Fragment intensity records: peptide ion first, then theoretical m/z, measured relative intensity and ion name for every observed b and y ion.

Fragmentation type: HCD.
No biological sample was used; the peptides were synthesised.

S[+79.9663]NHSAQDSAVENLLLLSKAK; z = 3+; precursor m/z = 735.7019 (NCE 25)
147.113 12 [y1]
218.150 16 [y2]
346.245 9 [y3]
419.107 17 [b3]
433.277 33 [y4]
489.669 17 [b9++]
500.332 11 [y9++]
539.203 16 [b10++]
546.361 36 [y5]
564.853 16 [y10++]
603.725 8 [b11++]
659.445 59 [y6]
660.746 28 [b12++]
693.422 11 [y13++]
717.288 53 [b13++]
772.529 77 [y7]
773.830 16 [b14++]
814.965 13 [y15++]
830.372 8 [b15++]
850.483 27 [y16++]
885.613 8 [y8]
893.999 100 [y17++]
962.529 9 [y18++]
978.331 30 [b9]
999.656 27 [y9]
1029.996 16 [b19++]
1077.400 13 [b10]
1128.699 28 [y10]

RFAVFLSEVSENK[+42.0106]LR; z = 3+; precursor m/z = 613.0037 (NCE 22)
175.119 12 [y1]
286.679 2 [y4++]
288.203 7 [y2]
367.721 11 [b6++]
394.717 16 [y6++]
411.237 9 [b7++]
444.251 17 [y7++]
458.309 4 [y3]
474.282 7 [b4]
475.758 13 [b8++]
508.772 3 [y8++]
525.293 22 [b9++]
552.288 11 [y9++]
568.809 13 [b10++]
572.352 23 [y4]
621.351 20 [b5]
701.394 24 [y5]
734.435 26 [b6]
775.404 18 [b13++]
788.426 100 [y6]
821.467 10 [b7]
887.495 29 [y7]
950.509 56 [b8]
1016.537 6 [y8]
1049.578 9 [b9]
1103.569 7 [y9]
1136.610 3 [b10]

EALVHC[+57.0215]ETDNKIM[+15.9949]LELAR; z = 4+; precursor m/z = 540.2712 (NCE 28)
175.119 13 [y1]
201.087 3 [b2]
246.156 11 [y2]
359.240 33 [y3]
374.705 3 [y6++]
431.247 4 [y7++]
488.283 26 [y4]
495.294 14 [y8++]
536.929 3 [y13+++]
550.298 11 [b5]
552.316 49 [y9++]
582.615 100 [y14+++]
601.367 24 [y5]
609.829 53 [y10++]
615.638 68 [y15+++]
653.333 66 [y16+++]
660.353 42 [y11++]
677.012 9 [y17+++]
724.874 11 [y12++]
748.402 31 [y6]
804.890 37 [y13++]
861.486 19 [y7]
873.419 4 [y14++]

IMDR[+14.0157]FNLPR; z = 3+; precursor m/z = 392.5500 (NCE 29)
175.119 3 [y1]
272.172 4 [y2]
385.256 2 [y3]
408.746 16 [y6++]
466.259 32 [y7++]
499.299 3 [y4]
531.779 100 [y8++]
646.367 6 [y5]
791.387 5 [b6]

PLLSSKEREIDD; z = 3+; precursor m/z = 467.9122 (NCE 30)
134.045 31 [y1]
211.144 42 [b2]
249.072 22 [y2]
324.228 9 [b3]
362.156 1 [y3]
411.260 3 [b4]
452.722 7 [y7++]
456.269 1 [b8++]
496.238 13 [y8++]
498.292 2 [b5]
520.790 18 [b9++]
539.754 45 [y9++]
577.332 8 [b10++]
596.296 100 [y10++]
634.846 21 [b11++]
647.299 9 [y5]
652.838 72 [y11++]
776.342 20 [y6]
904.437 5 [y7]
991.469 9 [y8]
1078.501 14 [y9]

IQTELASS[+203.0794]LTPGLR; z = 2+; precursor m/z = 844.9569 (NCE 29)
175.119 5 [y1]
242.150 68 [b2]
343.198 16 [b3]
442.277 100 [y4]
472.240 21 [b4]
543.325 32 [y5]
585.324 19 [b5]
656.409 22 [y6]
946.520 8 [y7]
1033.552 15 [y8]
1104.589 18 [y9]
1217.674 7 [y10]
1447.764 22 [y12]

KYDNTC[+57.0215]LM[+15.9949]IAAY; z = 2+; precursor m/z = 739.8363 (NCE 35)
182.081 100 [y1]
253.118 47 [y2]
292.166 2 [b2]
324.155 5 [y3]
391.661 11 [b6++]
407.193 5 [b3]
437.239 2 [y4]
448.203 23 [b7++]
521.235 4 [b4]
521.720 44 [b8++]
578.262 4 [b9++]
613.781 1 [b10++]
622.283 7 [b5]
649.299 1 [b11++]
782.314 27 [b6]
895.398 50 [b7]
1042.433 57 [b8]
1155.517 9 [b9]
1226.554 5 [b10]
1297.592 2 [b11]

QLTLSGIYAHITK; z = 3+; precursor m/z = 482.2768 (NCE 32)
147.113 18 [y1]
242.150 10 [b2]
248.160 24 [y2]
249.655 8 [y4++]
285.174 6 [y5++]
343.198 3 [b3]
361.245 18 [y3]
366.706 29 [y6++]
423.248 14 [y7++]
451.758 15 [y8++]
495.274 32 [y9++]
498.303 35 [y4]
543.314 2 [b5]
551.816 5 [y10++]
569.341 52 [y5]
600.335 4 [b6]
602.340 3 [y11++]
732.404 100 [y6]
845.488 7 [y7]
902.509 16 [y8]
989.541 32 [y9]
1102.625 2 [y10]

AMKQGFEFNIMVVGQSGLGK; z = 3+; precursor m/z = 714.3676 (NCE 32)
147.113 15 [y1]
203.085 5 [b2]
204.134 17 [y2]
230.123 8 [b4++]
317.218 7 [y3]
374.240 15 [y4]
422.748 3 [y9++]
459.238 7 [b4]
461.272 26 [y5]
516.260 3 [b5]
527.245 11 [b9++]
583.787 13 [b10++]
589.330 9 [y6]
646.352 93 [y7]
649.307 3 [b11++]
663.328 6 [b6]
745.420 100 [y8]
748.375 3 [b13++]
792.371 14 [b7]
844.489 70 [y9]
939.439 11 [b8]
975.529 64 [y10]
1053.482 31 [b9]
1088.613 5 [y11]
1166.566 17 [b10]
1202.656 12 [y12]
1297.607 6 [b11]
1396.675 4 [b12]

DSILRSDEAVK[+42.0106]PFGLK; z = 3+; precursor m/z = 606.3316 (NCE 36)
147.113 20 [y1]
203.066 8 [b2]
260.197 17 [y2]
281.173 6 [y5++]
316.150 2 [b3]
317.218 25 [y3]
366.226 5 [y6++]
464.287 14 [y4]
561.340 100 [y5]
585.336 27 [b5]
672.367 9 [b6]
694.880 6 [y12++]
731.445 38 [y6]
751.422 23 [y13++]
787.394 22 [b7]
807.964 13 [y14++]
830.513 14 [y7]
901.551 8 [y8]
916.437 39 [b8]
987.474 36 [b9]
1030.593 2 [y9]
1086.543 10 [b10]
1256.648 2 [b11]

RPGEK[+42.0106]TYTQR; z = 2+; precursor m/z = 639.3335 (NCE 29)
175.119 91 [y1]
254.161 24 [b2]
440.225 23 [b4]
488.248 20 [b8++]
561.283 47 [y9++]
567.289 5 [y4]
668.336 7 [y5]
711.378 32 [b6]
838.442 35 [y6]
874.442 41 [b7]
975.489 32 [b8]
1024.506 21 [y8]
1103.548 62 [b9]
1121.559 100 [y9]

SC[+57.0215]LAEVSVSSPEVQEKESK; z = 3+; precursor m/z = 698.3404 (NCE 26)
147.113 2 [y1]
234.145 8 [y2]
248.070 68 [b2]
361.154 32 [b3]
363.187 2 [y3]
432.191 14 [b4]
491.282 3 [y4]
537.277 12 [y9++]
561.234 10 [b5]
580.793 8 [y10++]
620.325 3 [y5]
624.309 15 [y11++]
660.302 6 [b6]
673.844 13 [y12++]
717.360 55 [y13++]
747.334 2 [b7]
748.384 4 [y6]
766.894 46 [y14++]
831.415 48 [y15++]
847.452 3 [y7]
866.934 100 [y16++]
923.476 94 [y17++]
976.495 1 [y8]
1003.491 1 [y18++]
1073.547 23 [y9]
1160.579 10 [y10]
1247.611 20 [y11]
1346.680 4 [y12]
1433.712 5 [y13]

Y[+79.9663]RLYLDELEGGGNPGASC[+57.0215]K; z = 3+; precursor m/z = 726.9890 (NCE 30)
147.113 7 [y1]
307.143 7 [y2]
310.147 18 [y6++]
394.175 11 [y3]
395.188 2 [b5++]
452.702 7 [y10++]
465.213 6 [y4]
517.223 7 [y11++]
522.234 9 [y5]
573.765 2 [y12++]
619.287 70 [y6]
676.285 13 [b4]
733.330 6 [y7]
789.370 17 [b5]
790.351 14 [y8]
847.373 17 [y9]
904.394 93 [y10]
1033.437 100 [y11]
1146.521 21 [y12]
1275.563 8 [y13]

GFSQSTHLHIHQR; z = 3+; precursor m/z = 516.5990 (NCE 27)
175.119 2 [y1]
205.097 11 [b2]
277.164 1 [y4++]
292.129 3 [b3]
303.178 1 [y2]
345.693 2 [y5++]
402.235 2 [y6++]
440.236 7 [y3]
470.765 5 [y7++]
498.238 2 [b9++]
521.289 7 [y8++]
553.320 5 [y4]
564.805 30 [y9++]
628.834 14 [y10++]
672.350 100 [y11++]
690.379 6 [y5]
803.464 3 [y6]